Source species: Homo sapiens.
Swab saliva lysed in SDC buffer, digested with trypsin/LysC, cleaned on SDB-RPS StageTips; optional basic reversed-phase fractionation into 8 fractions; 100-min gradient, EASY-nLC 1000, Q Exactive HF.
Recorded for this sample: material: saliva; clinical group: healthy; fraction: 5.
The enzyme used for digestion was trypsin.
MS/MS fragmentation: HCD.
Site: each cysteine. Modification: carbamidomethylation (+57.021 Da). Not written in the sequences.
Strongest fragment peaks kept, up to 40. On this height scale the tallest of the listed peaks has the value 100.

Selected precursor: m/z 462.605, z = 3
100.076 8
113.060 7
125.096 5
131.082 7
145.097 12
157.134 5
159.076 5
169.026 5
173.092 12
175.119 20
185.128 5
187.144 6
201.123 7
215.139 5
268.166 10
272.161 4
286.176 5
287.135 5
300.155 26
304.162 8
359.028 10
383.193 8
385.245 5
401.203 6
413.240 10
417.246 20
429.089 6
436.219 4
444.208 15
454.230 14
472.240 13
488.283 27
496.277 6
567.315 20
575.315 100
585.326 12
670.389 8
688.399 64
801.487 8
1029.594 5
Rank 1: ATIADLILSALER (confidence 0.99)
Calculated monoisotopic mass: 1384.7926 Da
Intensity explained: 86%
Protein: UPF0764 protein C16orf89 (C16orf89, Q6UX73)
Species: Homo sapiens
Order taken from the database: A1-T2
Fragment annotation:
ion	m/z
y1+	175.119
y2+	304.162
y3+	417.246
y4+	488.283
y5+	575.315
y6+	688.399
y7+	801.487
y9+	1029.594
b2+	173.092
b3+	286.176
b5+	472.240
b6+	585.326
y2-NH3+	287.135
y6-H2O+	670.389
b3-H2O+	268.166
b5-H2O+	454.230
b6-H2O+	567.315
a2+	145.097
internal SA-CO	131.082
internal IA-CO	157.134
internal SA	159.076
internal IA	185.128
internal TI-CO	187.144
internal LS	201.123
internal TI	215.139
internal LSA	272.161
internal IAD	300.155
internal ILSA	385.245
internal TIAD	401.203
internal IADL	413.240